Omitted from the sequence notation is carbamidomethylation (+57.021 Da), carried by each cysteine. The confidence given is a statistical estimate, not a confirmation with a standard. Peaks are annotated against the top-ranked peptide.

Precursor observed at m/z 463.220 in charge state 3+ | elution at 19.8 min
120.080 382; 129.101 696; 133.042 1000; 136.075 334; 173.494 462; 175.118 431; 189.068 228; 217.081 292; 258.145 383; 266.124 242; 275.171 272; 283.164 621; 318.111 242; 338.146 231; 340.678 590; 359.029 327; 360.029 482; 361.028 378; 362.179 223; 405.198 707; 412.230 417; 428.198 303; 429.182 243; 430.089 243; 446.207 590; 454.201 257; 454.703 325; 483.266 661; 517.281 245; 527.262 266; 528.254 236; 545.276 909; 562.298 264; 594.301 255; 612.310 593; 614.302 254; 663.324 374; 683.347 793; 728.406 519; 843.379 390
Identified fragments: 275.171 y2 | 412.230 y3 | 483.266 y4 | 612.310 y5 | 683.347 y6 | 843.379 y7 | 446.207 b4 | 545.276 b5 | 129.101 y1-H2O | 258.145 y2-NH3 | 594.301 y5-H2O | 428.198 b4-H2O | 429.182 b4-NH3 | 527.262 b5-H2O | 528.254 b5-NH3 | 517.281 a5 | 318.111 internal-GME | 338.146 internal-EAH | 133.042 C(cam) immonium
Rank 1: KGMEVCAEAHQK (99%)
Mods: only the fixed ones | Monoisotopic mass: 1386.6384 Da | Matched intensity: 52% | Backbone bonds with an ion: 7 of 11 | Precursor neutral mass: 1386.638 Da | Order not shown by the fragments: K1-E4, Q11-K12

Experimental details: Sample from Mus musculus. The protease used was trypsin. MS instrument: Orbitrap Fusion Lumos | fragmentation: HCD.